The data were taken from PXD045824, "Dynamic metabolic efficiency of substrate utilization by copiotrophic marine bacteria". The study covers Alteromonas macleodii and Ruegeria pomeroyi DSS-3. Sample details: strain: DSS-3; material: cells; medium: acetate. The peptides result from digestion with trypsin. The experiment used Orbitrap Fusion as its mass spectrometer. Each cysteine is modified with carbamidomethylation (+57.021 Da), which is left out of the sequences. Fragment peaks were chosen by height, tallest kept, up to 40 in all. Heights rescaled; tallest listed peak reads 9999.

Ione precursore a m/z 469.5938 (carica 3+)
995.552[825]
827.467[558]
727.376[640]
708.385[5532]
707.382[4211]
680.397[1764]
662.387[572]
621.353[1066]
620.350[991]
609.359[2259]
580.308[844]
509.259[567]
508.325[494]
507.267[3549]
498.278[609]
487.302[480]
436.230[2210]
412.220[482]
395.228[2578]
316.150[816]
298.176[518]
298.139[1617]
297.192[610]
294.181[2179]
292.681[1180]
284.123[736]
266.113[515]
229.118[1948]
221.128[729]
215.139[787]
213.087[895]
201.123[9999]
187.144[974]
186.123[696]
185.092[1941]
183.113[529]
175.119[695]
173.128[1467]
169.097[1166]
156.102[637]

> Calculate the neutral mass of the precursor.
The m/z less the proton mass (1.00728), all multiplied by 3, is 1405.760 Da.

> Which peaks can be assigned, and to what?
294.181 [y(2) +FK] | 395.228 [y(3) +T] | 609.359 [y(5) +TL] | 680.397 [y(6) +A] | 827.467 [y(7) +F] | 995.552 [y(9) +PA] | 498.278 [y(9)(2+)] | 213.087 [b(2) +DP] | 284.123 [b(3) +A] | 412.220 [b(4) +K] | 580.308 [b(6) +PA] | 727.376 [b(7) +F] | 662.387 [y(6)-18] | 266.113 [b(3)-18] | 185.092 [a(2)] | 297.192 [int. PAK]

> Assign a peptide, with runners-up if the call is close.
DPAKPAFATLTFK
Confidence in the match: 0.99
Further peaks fit a co-eluting peptide: DISLAGFGR [z=2] - 175.119 [y(1)] | 229.118 [b(2)] | 316.150 [b(3)] | 436.230 [y(4)] | 507.267 [y(5)] | 620.350 [y(6)] | 707.382 [y(7)]